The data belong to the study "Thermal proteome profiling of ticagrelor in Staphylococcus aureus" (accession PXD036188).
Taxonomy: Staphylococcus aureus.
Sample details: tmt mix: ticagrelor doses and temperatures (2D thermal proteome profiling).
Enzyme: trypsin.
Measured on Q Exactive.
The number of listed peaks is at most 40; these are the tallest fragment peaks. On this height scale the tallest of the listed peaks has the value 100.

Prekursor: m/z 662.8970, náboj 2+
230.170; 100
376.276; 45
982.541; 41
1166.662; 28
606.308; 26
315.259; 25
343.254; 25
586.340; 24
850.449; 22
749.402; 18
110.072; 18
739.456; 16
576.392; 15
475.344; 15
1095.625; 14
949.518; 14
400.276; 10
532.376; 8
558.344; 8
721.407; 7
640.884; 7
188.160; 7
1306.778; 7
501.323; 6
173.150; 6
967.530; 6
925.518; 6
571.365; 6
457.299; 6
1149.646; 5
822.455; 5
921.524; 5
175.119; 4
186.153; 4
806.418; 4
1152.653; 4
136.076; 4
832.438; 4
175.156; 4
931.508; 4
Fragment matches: 376.28 y1 | 475.34 y2 | 576.39 y3 | 739.46 y4 | 925.52 y6 | 982.54 y7 | 343.25 b1 | 400.28 b2 | 457.30 b3 | 586.34 b4 | 749.40 b5 | 850.45 b6 | 949.52 b7 | 832.44 b6-H2O | 931.51 b7-H2O | 315.26 a1 | 558.34 a4 | 721.41 a5 | 822.46 a6 | 921.52 a7 | 136.08 immonium Y | 230.17 cleaved tag
Peptide candidates:
  (tmt)-LGGEYTVK(tmt), 0.99
PTMs: a TMT 6/10/11-plex tag on the N-terminus and a TMT 6/10/11-plex tag on K8; Formula: C55[13C]8H103N11[15N]2O17; Monoisotopic mass: 1323.7804 Da; Matched intensity: 72%; Bonds covered: 7 of 7; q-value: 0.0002; Order not shown by the fragments: none